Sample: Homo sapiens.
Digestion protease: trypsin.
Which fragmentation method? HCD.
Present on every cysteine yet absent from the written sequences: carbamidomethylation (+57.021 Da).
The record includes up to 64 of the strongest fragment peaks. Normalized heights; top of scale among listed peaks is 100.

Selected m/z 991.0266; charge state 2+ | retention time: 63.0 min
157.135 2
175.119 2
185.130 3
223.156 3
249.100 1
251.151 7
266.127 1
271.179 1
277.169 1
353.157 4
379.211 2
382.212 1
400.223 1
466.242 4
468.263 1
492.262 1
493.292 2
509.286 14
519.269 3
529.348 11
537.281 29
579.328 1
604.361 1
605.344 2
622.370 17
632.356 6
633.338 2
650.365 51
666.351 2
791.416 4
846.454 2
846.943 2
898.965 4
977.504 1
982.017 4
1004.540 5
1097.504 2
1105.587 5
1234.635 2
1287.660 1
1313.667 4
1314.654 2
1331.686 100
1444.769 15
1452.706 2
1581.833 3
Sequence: ALSQHLPETGTTTDQLLR (confidence 99%)
Theoretical neutral mass: 1980.0276 Da | Precursor error: +5.6 ppm | Bonds covered: 9 of 17 | Protein match: KN motif and ankyrin repeat domain-containing protein 4 (KANK4, Q5T7N3) | Stretches of unproven order: A1-L2, S3-Q4, G10-D14, Q15-L17
Annotation:
a2	157.135
y1	175.119
b2	185.130
internal HL-CO	223.156
internal HL	251.151
internal QH	266.127
y2-NH3	271.179
internal SQH	353.157
internal QHL	379.211
b4-H2O	382.212
b4	400.223
internal LSQH	466.242
a5	509.286
b5-H2O	519.269
y4	529.348
b5	537.281
a6	622.370
b6-H2O	632.356
b6-NH3	633.338
b6	650.365
y12 2+	666.351
y14 2+	791.416
y15-NH3 2+	846.943
y16 2+	898.965
b9	977.504
precursor-H2O 2+	982.017
y9	1004.540
y10	1105.587
y11	1234.635
y12-H2O	1313.667
y12-NH3	1314.654
y12	1331.686
y13	1444.769
b14	1452.706
y14	1581.833